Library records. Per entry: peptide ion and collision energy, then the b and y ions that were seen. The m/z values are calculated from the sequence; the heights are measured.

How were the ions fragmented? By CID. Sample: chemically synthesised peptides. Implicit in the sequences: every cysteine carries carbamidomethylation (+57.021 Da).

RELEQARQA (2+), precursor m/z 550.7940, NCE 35
- ion at 218.114, 50 y2
- ion at 223.130, 8 y4++
- ion at 286.151, 46 b2
- ion at 287.159, 18 y5++
- ion at 328.672, 10 b5++
- ion at 364.190, 52 b6++
- ion at 399.235, 146 b3
- ion at 408.222, 59 y7++
- ion at 442.241, 598 b7++
- ion at 445.252, 123 y4
- ion at 472.743, 453 y8++
- ion at 506.270, 1000 b8++
- ion at 573.310, 191 y5
- ion at 656.336, 149 b5
- ion at 702.353, 57 y6
- ion at 727.373, 524 b6
- ion at 815.437, 124 y7
- ion at 883.474, 64 b7
- ion at 944.480, 148 y8
- ion at 1011.533, 27 b8

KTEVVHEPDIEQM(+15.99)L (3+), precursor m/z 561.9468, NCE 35
- ion at 180.100, 1 b3++
- ion at 230.150, 1 b2
- ion at 279.137, 50 y2
- ion at 279.168, 50 b5++
- ion at 347.698, 3 b6++
- ion at 359.193, 2 b3
- ion at 407.196, 21 y3
- ion at 412.219, 13 b7++
- ion at 458.261, 2 b4
- ion at 460.745, 1 b8++
- ion at 518.259, 1000 b9++
- ion at 536.238, 10 y4
- ion at 557.329, 1 b5
- ion at 574.801, 67 b10++
- ion at 613.790, 7 y10++
- ion at 639.322, 156 b11++
- ion at 649.323, 6 y5
- ion at 663.324, 3 y11++
- ion at 694.388, 44 b6
- ion at 703.352, 275 b12++
- ion at 764.349, 1 y6
- ion at 776.869, 778 b13++
- ion at 823.431, 6 b7
- ion at 861.402, 4 y7
- ion at 920.484, 1 b8
- ion at 990.445, 2 y8
- ion at 1035.510, 1 b9
- ion at 1148.595, 1 b10
- ion at 1277.637, 1 b11
- ion at 1325.641, 1 y11
- ion at 1405.696, 1 b12

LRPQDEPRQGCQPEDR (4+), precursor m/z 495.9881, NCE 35
- ion at 175.119, 17 y1
- ion at 210.098, 1 y3++
- ion at 248.156, 2 b4++
- ion at 258.624, 183 y4++
- ion at 270.192, 59 b2
- ion at 290.146, 26 y2
- ion at 305.669, 31 b5++
- ion at 322.654, 23 y5++
- ion at 367.245, 17 b3
- ion at 370.190, 561 b6++
- ion at 374.200, 9 b9+++
- ion at 382.509, 15 y9+++
- ion at 393.207, 12 b10+++
- ion at 402.669, 19 y6++
- ion at 414.860, 94 y10+++
- ion at 419.188, 63 y3
- ion at 431.180, 33 y7++
- ion at 446.551, 234 b11+++
- ion at 457.874, 53 y11+++
- ion at 489.237, 306 b12+++
- ion at 495.304, 4 b4
- ion at 496.767, 7 b8++
- ion at 516.241, 1000 y4
- ion at 560.797, 66 b9++
- ion at 564.602, 26 b14+++
- ion at 571.253, 41 y14+++
- ion at 573.259, 9 y9++
- ion at 589.307, 66 b10++
- ion at 602.944, 14 b15+++
- ion at 610.331, 31 b5
- ion at 621.786, 297 y10++
- ion at 623.287, 96 y15+++
- ion at 644.300, 60 y5
- ion at 669.323, 330 b11++
- ion at 686.307, 32 y11++
- ion at 733.352, 356 b12++
- ion at 739.373, 106 b6
- ion at 743.821, 9 y12++
- ion at 804.331, 2 y6
- ion at 836.426, 1 b7
- ion at 846.400, 1 b14++
- ion at 856.376, 3 y14++
- ion at 861.352, 5 y7
- ion at 989.411, 2 y8
- ion at 1145.512, 1 y9

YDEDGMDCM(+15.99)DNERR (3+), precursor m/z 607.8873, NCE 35
- ion at 175.119, 1 y1
- ion at 230.635, 1 y3++
- ion at 279.098, 150 b2
- ion at 287.656, 7 y4++
- ion at 331.220, 7 y2
- ion at 345.170, 3 y5++
- ion at 408.140, 38 b3
- ion at 418.688, 6 y6++
- ion at 460.263, 1 y3
- ion at 498.703, 62 y7++
- ion at 523.167, 49 b4
- ion at 556.216, 124 y8++
- ion at 574.306, 12 y4
- ion at 580.189, 12 b5
- ion at 621.737, 54 y9++
- ion at 650.247, 374 y10++
- ion at 689.333, 1 y5
- ion at 707.761, 327 y11++
- ion at 711.229, 10 b6
- ion at 772.282, 1000 y12++
- ion at 824.271, 2 b13++
- ion at 826.256, 14 b7
- ion at 829.796, 358 y13++
- ion at 836.368, 2 y6
- ion at 986.287, 1 b8
- ion at 996.399, 3 y7
- ion at 1111.426, 1 y8
- ion at 1133.322, 1 b9
- ion at 1248.349, 1 b10
- ion at 1362.392, 1 b11
- ion at 1491.434, 3 b12

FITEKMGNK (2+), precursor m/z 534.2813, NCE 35
- ion at 225.112, 1 y4++
- ion at 261.156, 142 y2
- ion at 261.160, 142 b2
- ion at 289.160, 5 y5++
- ion at 310.176, 1 b5++
- ion at 318.177, 42 y3
- ion at 353.681, 3 y6++
- ion at 362.207, 36 b3
- ion at 375.696, 1 b6++
- ion at 404.205, 369 y7++
- ion at 404.207, 369 b7++
- ion at 449.218, 95 y4
- ion at 460.747, 99 y8++
- ion at 461.229, 99 b8++
- ion at 491.250, 32 b4
- ion at 577.313, 122 y5
- ion at 619.345, 17 b5
- ion at 706.355, 120 y6
- ion at 750.385, 31 b6
- ion at 807.403, 1000 y7
- ion at 807.407, 1000 b7
- ion at 920.487, 21 y8
- ion at 921.450, 59 b8

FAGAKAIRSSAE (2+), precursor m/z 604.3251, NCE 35
- ion at 219.098, 135 y2
- ion at 219.113, 135 b2
- ion at 276.134, 210 b3
- ion at 306.130, 9 y3
- ion at 330.197, 7 b7++
- ion at 347.171, 114 b4
- ion at 367.196, 9 y7++
- ion at 393.162, 27 y4
- ion at 408.248, 87 b8++
- ion at 431.243, 136 y8++
- ion at 451.764, 41 b9++
- ion at 466.762, 112 y9++
- ion at 475.266, 137 b5
- ion at 495.272, 900 y10++
- ion at 495.280, 900 b10++
- ion at 530.791, 1000 y11++
- ion at 530.799, 1000 b11++
- ion at 546.303, 225 b6
- ion at 549.263, 261 y5
- ion at 659.388, 98 b7
- ion at 662.347, 419 y6
- ion at 733.384, 958 y7
- ion at 815.489, 107 b8
- ion at 861.479, 469 y8
- ion at 902.521, 18 b9
- ion at 932.516, 122 y9
- ion at 989.537, 255 y10
- ion at 989.553, 255 b10
- ion at 1060.575, 125 y11
- ion at 1060.590, 125 b11

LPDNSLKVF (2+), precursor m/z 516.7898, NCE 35
- ion at 166.086, 120 y1
- ion at 211.144, 36 b2
- ion at 265.155, 145 y2
- ion at 297.186, 1 y5++
- ion at 326.171, 37 b3
- ion at 354.208, 1 y6++
- ion at 384.716, 19 b7++
- ion at 393.250, 56 y3
- ion at 411.721, 28 y7++
- ion at 434.250, 708 b8++
- ion at 440.214, 28 b4
- ion at 460.248, 1000 y8++
- ion at 506.334, 40 y4
- ion at 527.246, 43 b5
- ion at 593.366, 48 y5
- ion at 640.330, 89 b6
- ion at 707.409, 47 y6
- ion at 768.425, 397 b7
- ion at 822.436, 146 y7
- ion at 867.493, 165 b8
- ion at 919.488, 92 y8

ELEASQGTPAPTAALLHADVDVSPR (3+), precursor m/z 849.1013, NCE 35
- ion at 243.134, 5 b2
- ion at 272.172, 5 y2
- ion at 287.153, 3 y5++
- ion at 359.204, 16 y3
- ion at 372.177, 25 b3
- ion at 394.201, 6 y7++
- ion at 429.719, 4 y8++
- ion at 443.214, 24 b4
- ion at 458.272, 85 y4
- ion at 498.249, 12 y9++
- ion at 530.246, 34 b5
- ion at 554.791, 19 y10++
- ion at 573.299, 17 y5
- ion at 611.333, 17 y11++
- ion at 658.304, 64 b6
- ion at 672.367, 27 y6
- ion at 682.370, 13 y13++
- ion at 715.326, 34 b7
- ion at 781.420, 86 y15++
- ion at 787.394, 31 y7
- ion at 816.373, 147 b8
- ion at 858.432, 26 y8
- ion at 865.465, 1000 y17++
- ion at 913.426, 14 b9
- ion at 915.989, 212 y18++
- ion at 937.468, 6 b19++
- ion at 944.500, 884 y19++
- ion at 984.463, 17 b10
- ion at 987.002, 8 b20++
- ion at 995.490, 49 y9
- ion at 1008.529, 217 y20++
- ion at 1044.516, 46 b21++
- ion at 1052.045, 338 y21++
- ion at 1081.516, 13 b11
- ion at 1087.564, 175 y22++
- ion at 1094.050, 10 b22++
- ion at 1108.575, 25 y10
- ion at 1137.566, 27 b23++
- ion at 1152.085, 50 y23++
- ion at 1182.564, 4 b12
- ion at 1208.627, 14 y24++
- ion at 1221.659, 15 y11
- ion at 1253.601, 5 b13
- ion at 1292.696, 10 y12
- ion at 1324.638, 2 b14
- ion at 1363.733, 4 y13
- ion at 1437.722, 4 b15
- ion at 1464.781, 1 y14
- ion at 1550.806, 4 b16
- ion at 1561.833, 3 y15
- ion at 1729.923, 1 y17

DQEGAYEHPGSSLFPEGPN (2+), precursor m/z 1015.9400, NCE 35
- ion at 287.135, 10 y3
- ion at 373.135, 7 b3
- ion at 416.178, 10 y4
- ion at 430.157, 5 b4
- ion at 501.194, 13 b5
- ion at 513.230, 554 y5
- ion at 514.209, 81 b9++
- ion at 586.236, 3 b11++
- ion at 619.794, 5 y12++
- ion at 629.752, 7 b12++
- ion at 660.299, 144 y6
- ion at 664.257, 7 b6
- ion at 684.315, 5 y13++
- ion at 686.294, 9 b13++
- ion at 773.383, 20 y7
- ion at 793.300, 27 b7
- ion at 801.365, 11 y15++
- ion at 808.355, 4 b15++
- ion at 829.876, 23 y16++
- ion at 860.415, 18 y8
- ion at 872.876, 36 b16++
- ion at 894.397, 49 y17++
- ion at 901.387, 71 b17++
- ion at 930.359, 92 b8
- ion at 947.447, 13 y9
- ion at 949.913, 131 b18++
- ion at 958.427, 249 y18++
- ion at 1004.468, 6 y10
- ion at 1027.412, 3 b9
- ion at 1084.433, 25 b10
- ion at 1101.521, 62 y11
- ion at 1171.465, 21 b11
- ion at 1238.580, 45 y12
- ion at 1258.497, 21 b12
- ion at 1367.623, 34 y13
- ion at 1371.581, 157 b13
- ion at 1518.650, 1000 b14
- ion at 1530.686, 56 y14
- ion at 1601.723, 8 y15
- ion at 1615.702, 10 b15
- ion at 1658.745, 17 y16
- ion at 1744.745, 91 b16
- ion at 1787.787, 4 y17
- ion at 1801.766, 50 b17

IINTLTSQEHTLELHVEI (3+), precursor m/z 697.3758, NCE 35
- ion at 227.175, 44 b2
- ion at 249.140, 1 y4++
- ion at 261.145, 3 y2
- ion at 341.218, 16 b3
- ion at 360.213, 3 y3
- ion at 370.203, 1 y6++
- ion at 442.266, 32 b4
- ion at 497.272, 12 y4
- ion at 545.798, 5 y9++
- ion at 555.350, 58 b5
- ion at 569.299, 4 b10++
- ion at 610.320, 44 y10++
- ion at 610.356, 44 y5
- ion at 619.822, 6 b11++
- ion at 656.398, 16 b6
- ion at 674.349, 23 y11++
- ion at 676.364, 9 b12++
- ion at 717.865, 84 y12++
- ion at 739.398, 12 y6
- ion at 740.886, 8 b13++
- ion at 743.430, 4 b7
- ion at 768.389, 445 y13++
- ion at 824.931, 124 y14++
- ion at 852.483, 8 y7
- ion at 871.488, 5 b8
- ion at 875.455, 135 y15++
- ion at 915.491, 40 b16++
- ion at 932.476, 1000 y16++
- ion at 953.530, 9 y8
- ion at 989.018, 49 y17++
- ion at 1000.531, 1 b9
- ion at 1090.589, 2 y9
- ion at 1137.590, 1 b10
- ion at 1219.632, 1 y10
- ion at 1238.638, 1 b11
- ion at 1347.690, 1 y11
- ion at 1351.722, 1 b12
- ion at 1434.722, 1 y12

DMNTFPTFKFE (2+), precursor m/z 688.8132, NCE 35
- ion at 247.075, 63 b2
- ion at 295.129, 144 y2
- ion at 336.174, 8 y5++
- ion at 361.118, 47 b3
- ion at 423.224, 113 y3
- ion at 458.234, 48 y7++
- ion at 462.165, 133 b4
- ion at 570.292, 98 y4
- ion at 609.234, 258 b5
- ion at 615.287, 976 b10++
- ion at 631.300, 295 y10++
- ion at 671.340, 827 y5
- ion at 706.286, 28 b6
- ion at 768.393, 1000 y6
- ion at 807.334, 38 b7
- ion at 915.461, 233 y7
- ion at 954.403, 101 b8
- ion at 1016.509, 51 y8
- ion at 1082.498, 121 b9
- ion at 1130.552, 154 y9
- ion at 1229.566, 165 b10
- ion at 1261.592, 7 y10